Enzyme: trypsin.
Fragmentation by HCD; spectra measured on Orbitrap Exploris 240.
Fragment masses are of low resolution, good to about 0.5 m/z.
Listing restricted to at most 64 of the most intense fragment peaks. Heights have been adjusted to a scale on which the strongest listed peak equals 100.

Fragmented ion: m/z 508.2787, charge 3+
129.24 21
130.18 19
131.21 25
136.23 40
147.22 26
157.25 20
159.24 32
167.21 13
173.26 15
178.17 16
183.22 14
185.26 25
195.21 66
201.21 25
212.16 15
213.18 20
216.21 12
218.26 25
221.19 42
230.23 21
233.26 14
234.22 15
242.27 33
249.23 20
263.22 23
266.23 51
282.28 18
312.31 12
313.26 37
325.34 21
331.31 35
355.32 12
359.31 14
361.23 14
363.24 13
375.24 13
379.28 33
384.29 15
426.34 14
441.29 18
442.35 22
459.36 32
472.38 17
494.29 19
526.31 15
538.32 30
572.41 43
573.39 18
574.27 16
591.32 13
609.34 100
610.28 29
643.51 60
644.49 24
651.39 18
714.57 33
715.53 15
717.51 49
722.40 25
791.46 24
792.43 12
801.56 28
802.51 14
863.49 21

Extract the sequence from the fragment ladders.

Precursor at m/z 508.2787 and 3+, hence neutral mass 1521.814 Da.

Reading from the C-terminal end, the y series starts at water plus a proton (19.018):
y1 147.22: +128.20 = K/Q
y2 218.26: +71.04 = A
y3 331.31: +113.05 = L/I
y4 459.36: +128.05 = K/Q
y5 572.41: +113.05 = L/I
y6 643.51: +71.10 = A
y7 714.57: +71.06 = A
y8 801.56: +86.99 = S
What remains between the final y ion and the whole peptide (MH+)? 721.26 = a gap, left open

b series (read from the N-terminus; start 1.007, a proton):
b2 195.21: +194.20 = a gap that fits G + H, or P + P (order open)
b3 266.23: +71.02 = A
b4 379.28: +113.05 = L/I
b5 494.29: +115.01 = D
b6 609.34: +115.05 = D
b7 722.40: +113.06 = L/I

What the steps support is [194.20 Da]ALDDLSAAL(K/Q)LA(K/Q); they leave the rest open. L is written for L/I.

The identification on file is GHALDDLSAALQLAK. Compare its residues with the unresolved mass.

GH accounts for the 194.20 gap (calc. 194.080).
The peptide's calculated mass is 1521.815 Da.

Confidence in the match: almost certain, 99%
Identified fragments: y1 +K (147.22), y2 +A (218.26), y3 +L (331.31), y4 +Q (459.36), y4 2+ (230.23), y5 +L (572.41), y6 +A (643.51), y7 +A (714.57), y8 +S (801.56), b2 +GH (195.21), b3 +A (266.23), b4 +L (379.28), b5 +D (494.29), b6 +D (609.34), b7 +L (722.40), y2-NH3 (201.21), y3-H2O (313.26), y4-NH3 (442.35), b4-H2O (361.23), b6-H2O (591.32), b8-H2O (791.46), a2 (167.21), y5 iso1 (573.39), b6 iso1 (610.28), y6 iso1 (644.49), y7 iso1 (715.53), b8-H2O iso1 (792.43), y8 iso1 (802.51)